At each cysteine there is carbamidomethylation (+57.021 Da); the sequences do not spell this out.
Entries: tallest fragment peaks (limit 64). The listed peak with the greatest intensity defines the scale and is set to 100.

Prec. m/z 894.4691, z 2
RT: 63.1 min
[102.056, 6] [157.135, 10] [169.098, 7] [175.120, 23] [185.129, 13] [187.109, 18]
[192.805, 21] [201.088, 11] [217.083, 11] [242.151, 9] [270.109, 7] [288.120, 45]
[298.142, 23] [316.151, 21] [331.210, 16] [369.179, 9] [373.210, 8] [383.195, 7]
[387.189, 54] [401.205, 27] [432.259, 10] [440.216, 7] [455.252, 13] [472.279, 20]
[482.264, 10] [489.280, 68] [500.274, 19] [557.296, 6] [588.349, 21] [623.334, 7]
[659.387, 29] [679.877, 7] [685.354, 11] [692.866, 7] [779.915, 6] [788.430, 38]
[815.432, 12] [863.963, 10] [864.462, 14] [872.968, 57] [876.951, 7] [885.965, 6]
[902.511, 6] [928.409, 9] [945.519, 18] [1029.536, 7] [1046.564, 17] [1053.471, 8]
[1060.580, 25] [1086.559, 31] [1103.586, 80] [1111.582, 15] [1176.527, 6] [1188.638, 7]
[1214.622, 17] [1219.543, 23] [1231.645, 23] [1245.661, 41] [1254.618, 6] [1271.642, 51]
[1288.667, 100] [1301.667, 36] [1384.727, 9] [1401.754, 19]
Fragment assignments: 175.120 [y1+ +R], 331.210 [y3+ +GV], 432.259 [y4+ +T], 489.280 [y5+ +G], 588.349 [y6+ +V], 659.387 [y7+ +A], 788.430 [y8+ +E], 945.519 [y9+ +R(+0.98)], 1046.564 [y10+ +T], 1103.586 [y11+ +G], 1231.645 [y12+ +Q], 1288.667 [y13+ +G], 1401.754 [y14+ +L], 187.109 [b2+ +VS], 316.151 [b3+ +E], 387.189 [b4+ +A], 500.274 [b5+ +L], 557.296 [b6+ +G], 685.354 [b7+ +Q], 1029.536 [y10-NH3+], 1086.559 [y11-NH3+], 1214.622 [y12-NH3+], 1271.642 [y13-NH3+], 1384.727 [y14-NH3+], 692.866 [y14-NH3++], 169.098 [b2-H2O+], 298.142 [b3-H2O+], 369.179 [b4-H2O+], 482.264 [b5-H2O+], 472.279 [a5+], 885.965 [precursor-NH3++], 157.135 [internal-AL-CO], 185.129 [internal-AL], 201.088 [internal-EA], 217.083 [internal-SE], 242.151 [internal-ALG], 270.109 [internal-SEA-H2O], 288.120 [internal-SEA], 401.205 [internal-SEAL], 102.056 [imm E]
Call: VSEALGQGTR(+0.98)EAVGTGVR (confidence 99%)
Modifications: citrullination on R10; Error: +3.5 ppm; Intensity explained: 72%; Measured neutral mass: 1786.924 Da; Order not shown by the fragments: V1-S2, G16-V17

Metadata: Taxonomy: Homo sapiens. Sample conditions: material: saliva; clinical group: healthy. Protease: trypsin. Method used for fragmentation: HCD.